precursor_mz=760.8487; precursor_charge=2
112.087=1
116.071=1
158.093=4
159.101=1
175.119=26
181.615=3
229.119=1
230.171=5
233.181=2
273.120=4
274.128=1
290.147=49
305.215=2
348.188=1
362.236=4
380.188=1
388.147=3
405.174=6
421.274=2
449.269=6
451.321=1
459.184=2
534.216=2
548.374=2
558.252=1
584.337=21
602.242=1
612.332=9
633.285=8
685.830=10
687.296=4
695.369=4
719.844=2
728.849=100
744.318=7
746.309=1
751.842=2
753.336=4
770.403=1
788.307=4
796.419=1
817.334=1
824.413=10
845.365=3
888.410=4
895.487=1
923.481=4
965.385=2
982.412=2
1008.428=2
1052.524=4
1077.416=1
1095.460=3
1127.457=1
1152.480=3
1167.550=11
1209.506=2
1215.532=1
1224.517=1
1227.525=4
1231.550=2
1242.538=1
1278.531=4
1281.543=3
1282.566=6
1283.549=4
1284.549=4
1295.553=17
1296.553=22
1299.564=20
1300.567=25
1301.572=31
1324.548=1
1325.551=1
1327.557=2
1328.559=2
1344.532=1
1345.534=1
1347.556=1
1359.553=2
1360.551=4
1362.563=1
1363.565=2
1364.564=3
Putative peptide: [+304.2071]-GSYM[+15.9949]EVEDN[+0.9840]R, probability 0.99
Elemental formula: C56[13C]7H98N14[15N]2O25S | Intensity explained: 57% | Cleavages seen: 8 of 9 | Protein: Aquaporin-4 (Aqp4, P55088) | Residues: 275-284 | Precursor neutral mass: 1519.683 Da
Fragment annotation: R-17 immonium at 112.087, y1-17 at 158.093, y1 at 175.119, y2-17 at 273.120, y2 at 290.147, tag ion at 305.215, b1 at 362.236, y3-17 at 388.147, y3 at 405.174, a2 at 421.274, b2 at 449.269, y4 at 534.216, a3 at 584.337, b3 at 612.332, y5 at 633.285, b4-64 at 695.369, prec-64^2 at 728.849, y6-18 at 744.318, prec-18^2 at 751.842, b5-64 at 824.413, y7-64 at 845.365, b5 at 888.410, b6-64 at 923.481, y8-64 at 1008.428, b7-64 at 1052.524, y9-64 at 1095.460, b8-64 at 1167.550, b8 at 1231.550, b9-18 at 1328.559

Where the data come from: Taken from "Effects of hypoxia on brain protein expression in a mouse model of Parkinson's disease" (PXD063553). This sample is of Mus musculus origin. Experimental condition: strain: C57BL/6J; material: substantia nigra; extract: phosphopeptide enrichment (Fe-NTA); method: TMTpro multiplex, Orbitrap LC-MS/MS; mixed conditions: alpha-synuclein monomer or preformed fibril injection, normoxia (21% oxygen) or hypoxia (11% oxygen). Digest: trypsin. Tandem mass spectra were obtained by HCD.